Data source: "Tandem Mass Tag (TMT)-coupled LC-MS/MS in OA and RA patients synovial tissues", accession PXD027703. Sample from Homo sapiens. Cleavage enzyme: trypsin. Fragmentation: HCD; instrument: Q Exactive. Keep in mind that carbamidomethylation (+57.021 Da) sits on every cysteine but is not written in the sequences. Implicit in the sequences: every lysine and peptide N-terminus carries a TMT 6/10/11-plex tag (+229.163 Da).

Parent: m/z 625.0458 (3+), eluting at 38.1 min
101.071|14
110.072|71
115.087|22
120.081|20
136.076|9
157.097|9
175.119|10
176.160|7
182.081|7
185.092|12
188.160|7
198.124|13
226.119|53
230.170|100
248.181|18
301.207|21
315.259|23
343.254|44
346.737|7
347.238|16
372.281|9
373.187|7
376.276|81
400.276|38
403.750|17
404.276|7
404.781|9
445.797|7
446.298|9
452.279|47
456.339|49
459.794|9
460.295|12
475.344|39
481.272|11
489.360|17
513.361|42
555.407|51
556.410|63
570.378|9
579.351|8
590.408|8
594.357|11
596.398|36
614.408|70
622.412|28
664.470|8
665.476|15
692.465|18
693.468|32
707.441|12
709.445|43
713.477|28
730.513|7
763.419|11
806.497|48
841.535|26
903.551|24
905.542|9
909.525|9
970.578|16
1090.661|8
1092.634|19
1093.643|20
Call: AVLTVQEPPSFVK
Confidence: 0.99
Other possibilities: none found
Modified residues: only the fixed ones | Chemical formula: C82[13C]8H147N17[15N]2O23 | Matched intensity: 50% | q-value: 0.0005 | Organism: Homo sapiens | Order not fixed by the main ion series: none
Peak annotations: cleaved tag 230.170, y1 376.276, b4 614.408, y5 806.497, y6^2+ 452.279, y4 709.445, b3 513.361, y2 475.344, b2 400.276, b4-18 596.398, y3 622.412, b5 713.477, b6 841.535, y6 903.551, b1 301.207, Imm-F 120.081, y5^2+ 403.750, b7 970.578, Imm-Q 101.071, PS internal 185.092, PS-28 internal 157.097, a2 372.281